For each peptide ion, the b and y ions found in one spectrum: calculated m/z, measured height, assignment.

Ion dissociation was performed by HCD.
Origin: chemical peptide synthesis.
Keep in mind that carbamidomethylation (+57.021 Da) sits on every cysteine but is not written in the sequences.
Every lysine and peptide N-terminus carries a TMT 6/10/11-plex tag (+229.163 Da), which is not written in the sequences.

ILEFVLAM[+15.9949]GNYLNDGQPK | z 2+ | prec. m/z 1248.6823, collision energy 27
343.254=14.1 b1
376.276=4.0 y1
456.338=11.1 b2
473.328=100.0 y2
585.381=18.2 b3
601.387=3.0 y3
658.409=53.5 y4
732.449=17.2 b4
773.435=7.1 y5
831.518=33.3 b5
887.478=11.1 y6
944.602=30.3 b6
1000.562=8.1 y7
1015.639=23.2 b7
1162.674=10.1 b8
1163.626=8.1 y8
1219.696=3.0 b9
1277.669=3.0 y9
1333.739=3.0 b10
1334.690=13.1 y10
1481.726=5.1 y11
1496.802=3.0 b11
1552.763=7.1 y12
1609.886=2.0 b12
1665.847=5.1 y13
1764.915=1.0 y14
1838.956=4.0 b14

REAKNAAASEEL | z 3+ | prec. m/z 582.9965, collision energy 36
132.102=53.5 y1
193.639=3.4 b1(2+)
258.161=5.2 b2(2+)
261.145=6.9 y2
293.679=1.7 b3(2+)
386.271=3.4 b1
472.308=5.2 b4(2+)
515.314=3.4 b2
529.330=10.3 b5(2+)
564.848=19.0 b6(2+)
600.367=58.6 b7(2+)
635.885=58.6 b8(2+)
679.401=50.0 b9(2+)
743.923=100.0 b10(2+)
808.444=55.2 b11(2+)

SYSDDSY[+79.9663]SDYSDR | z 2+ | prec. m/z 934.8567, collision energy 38
175.119=80.0 y1
290.146=8.0 y2
317.202=36.0 b1
377.178=13.0 y3
480.266=17.0 b2
540.241=100.0 y4
567.298=8.0 b3
655.268=5.0 y5
682.325=39.0 b4
742.300=5.0 y6
797.352=46.0 b5
884.383=11.0 b6
985.330=3.0 y7
1072.362=32.0 y8
1127.413=4.0 b7
1187.389=16.0 y9
1329.472=28.0 b9
1389.448=9.0 y11
1552.511=5.0 y12
1694.594=6.0 b12

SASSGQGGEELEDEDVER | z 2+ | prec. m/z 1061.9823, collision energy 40
175.119=72.0 y1
304.162=11.0 y2
317.202=41.0 b1
388.239=30.0 b2
403.230=100.0 y3
475.271=30.0 b3
518.257=22.0 y4
562.303=22.0 b4
619.325=19.0 b5
647.299=72.0 y5
747.383=27.0 b6
762.326=21.0 y6
804.405=17.0 b7
861.426=12.0 b8
891.369=7.0 y7
990.469=21.0 b9
1004.453=18.0 y8
1119.512=29.0 b10
1133.496=12.0 y9
1232.596=7.0 b11
1262.538=2.0 y10
1319.560=7.0 y11
1361.638=7.0 b12
1376.581=17.0 y12
1476.665=11.0 b13
1561.661=11.0 y14
1605.708=2.0 b14
1648.693=7.0 y15
1720.735=10.0 b15
1735.725=10.0 y16
1806.762=6.0 y17
1948.846=6.0 b17

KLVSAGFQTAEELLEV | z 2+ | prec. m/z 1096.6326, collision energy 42
118.086=1.0 y1
587.428=33.0 b1
645.403=100.0 b8(2+)
695.927=50.0 b9(2+)
700.512=25.0 b2
731.445=21.0 b10(2+)
795.966=27.0 b11(2+)
799.581=23.0 b3
860.488=8.0 b12(2+)
886.613=14.0 b4
957.650=13.0 b5
1014.671=21.0 b6
1161.740=19.0 b7
1289.798=8.0 b8
1390.846=2.0 b9
1590.926=1.0 b11

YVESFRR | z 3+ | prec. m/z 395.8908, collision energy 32
166.114=2.0 y2(2+)
175.119=75.0 y1
239.648=6.0 y3(2+)
283.164=100.0 y4(2+)
331.220=3.0 y2
347.685=4.0 y5(2+)
393.234=86.0 b1
397.219=21.0 y6(2+)
478.288=4.0 y3
492.302=75.0 b2
506.277=20.0 b6(2+)
565.320=11.0 y4
621.345=50.0 b3
694.363=7.0 y5
708.377=11.0 b4
793.432=7.0 y6
855.445=4.0 b5

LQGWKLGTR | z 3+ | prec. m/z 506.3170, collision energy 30
175.119=78.0 y1
276.167=3.0 y2
333.188=8.0 y3
343.254=28.0 b1
402.269=6.0 y5(2+)
446.272=10.0 y4
495.308=11.0 y6(2+)
523.819=22.0 y7(2+)
528.334=15.0 b3
536.339=100.0 b5(2+)
587.848=47.0 y8(2+)
592.881=56.0 b6(2+)
621.392=41.0 b7(2+)
671.916=72.0 b8(2+)
714.414=4.0 b4
803.530=2.0 y5
1046.631=3.0 y7

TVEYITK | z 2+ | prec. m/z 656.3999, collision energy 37
331.218=75.0 b1
376.276=80.0 y1
430.286=45.0 b2
477.323=89.0 y2
559.329=100.0 b3
590.407=45.0 y3
722.392=88.0 b4
753.471=61.0 y4
835.476=52.0 b5
882.513=47.0 y5
936.524=20.0 b6
981.582=41.0 y6

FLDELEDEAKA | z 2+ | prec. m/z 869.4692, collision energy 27
377.239=22.0 b1
447.313=21.0 y2
490.323=20.0 b2
518.350=20.0 y3
605.350=100.0 b3
647.393=52.0 y4
734.392=24.0 b4
762.419=27.0 y5
824.945=95.0 b10(2+)
847.476=29.0 b5
891.462=27.0 y6
976.519=31.0 b6
1004.546=35.0 y7
1091.546=61.0 b7
1133.589=98.0 y8
1248.616=19.0 y9
1291.625=17.0 b9
1361.700=39.0 y10